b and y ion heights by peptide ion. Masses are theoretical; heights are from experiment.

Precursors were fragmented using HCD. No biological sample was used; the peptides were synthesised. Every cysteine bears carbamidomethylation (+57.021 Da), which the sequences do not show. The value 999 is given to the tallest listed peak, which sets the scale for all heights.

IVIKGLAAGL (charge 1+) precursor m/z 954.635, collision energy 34
132.102 9 y1
189.123 28 y2
213.160 999 b2
260.160 44 y3
326.244 193 b3
331.198 23 y4
444.282 17 y5
454.339 88 b4
501.303 22 y6
511.360 503 b5
624.444 306 b6
629.398 491 y7
695.481 235 b7
742.482 153 y8
766.519 165 b8
823.540 66 b9
841.551 41 y9

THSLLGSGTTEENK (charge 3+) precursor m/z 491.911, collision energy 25
131.081 46 y2(2+)
147.113 68 y1
239.114 519 b2
261.156 315 y2
276.661 19 b5(2+)
305.171 24 b6(2+)
310.648 209 y5(2+)
326.146 127 b3
348.687 66 b7(2+)
361.172 138 y6(2+)
377.198 44 b8(2+)
389.682 16 y7(2+)
390.198 191 y3
427.722 88 b9(2+)
433.199 31 y8(2+)
439.230 486 b4
461.709 22 y9(2+)
478.246 27 b10(2+)
519.241 520 y4
552.314 374 b5
609.336 409 b6
620.289 999 y5
696.367 182 b7
721.336 289 y6
753.389 230 b8
778.358 330 y7
854.437 61 b9
865.390 60 y8
922.411 109 y9
955.484 10 b10

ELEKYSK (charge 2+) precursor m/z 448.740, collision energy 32
147.113 904 y1
234.145 672 y2
243.134 214 b2
384.219 391 y6(2+)
397.208 773 y3
525.303 673 y4
654.346 999 y5
750.367 180 b6
767.430 149 y6

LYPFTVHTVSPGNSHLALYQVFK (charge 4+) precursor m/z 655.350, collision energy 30
147.113 172 y1
197.128 35 y3(2+)
277.155 227 b2
294.181 199 y2
393.250 44 y3
633.336 61 y17(3+)
684.372 101 y5
700.030 100 b19(3+)
700.041 100 y19(3+)
737.396 360 y13(2+)
749.064 50 y20(3+)
775.739 200 b21(3+)
780.912 244 y14(2+)
781.415 999 y21(3+)
797.456 108 y6
830.446 143 y15(2+)
868.493 314 y7
880.970 143 y16(2+)
911.468 99 b17(2+)
949.500 181 y17(2+)
981.577 200 y8

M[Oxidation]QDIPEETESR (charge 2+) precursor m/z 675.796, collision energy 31
175.119 19 y1
262.151 58 y2
276.101 171 b2
391.128 360 b3
424.193 50 y7(2+)
480.735 3 y8(2+)
492.241 43 y4
504.212 65 b4
621.284 53 y5
750.326 40 y6
847.379 999 y7
960.463 125 y8
1075.490 177 y9
1203.549 20 y10

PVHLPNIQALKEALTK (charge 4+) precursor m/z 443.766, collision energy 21
147.113 89 y1
224.139 78 b4(2+)
248.160 66 y2
329.687 119 b6(2+)
334.187 368 b3
372.233 117 y10(3+)
386.229 37 b7(2+)
437.274 174 y8(2+)
442.598 999 y12(3+)
447.271 303 b4
450.259 92 b8(2+)
480.292 128 y13(3+)
485.777 112 b9(2+)
501.303 182 y9(2+)
525.979 50 y14(3+)
542.651 43 b15(3+)
557.845 167 y10(2+)
559.002 178 y15(3+)
561.324 87 y5
614.867 172 y11(2+)
658.367 112 b6
663.393 558 y12(2+)
689.419 77 y6
706.406 70 b13(2+)
719.935 47 y13(2+)
762.948 38 b14(2+)

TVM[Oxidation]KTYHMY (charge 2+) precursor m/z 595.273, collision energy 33
182.081 753 y1
201.123 999 b2
313.122 632 y2
348.159 165 b3
421.697 33 y6(2+)
439.215 410 b7(2+)
450.181 664 y3
476.254 84 b4
495.215 705 y7(2+)
504.736 132 b8(2+)
544.749 182 y8(2+)
577.301 81 b5
714.292 541 y5
740.365 84 b6
842.387 698 y6
877.424 398 b7
989.422 909 y7
1008.464 36 b8

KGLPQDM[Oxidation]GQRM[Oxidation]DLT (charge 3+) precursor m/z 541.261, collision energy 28
120.066 365 y1
186.124 13 b2
233.150 24 y2
262.663 21 b5(2+)
299.208 144 b3
320.177 37 b6(2+)
393.694 42 b7(2+)
396.261 19 b4
422.205 17 b8(2+)
486.234 17 b9(2+)
524.319 41 b5
564.285 34 b10(2+)
637.803 29 b11(2+)
639.346 113 b6
651.313 23 y5
662.287 28 y11(2+)
695.316 999 b12(2+)
751.858 372 b13(2+)
779.372 5 y6
786.381 12 b7
836.393 27 y7
843.403 6 b8
983.428 2 y8
1098.455 4 y9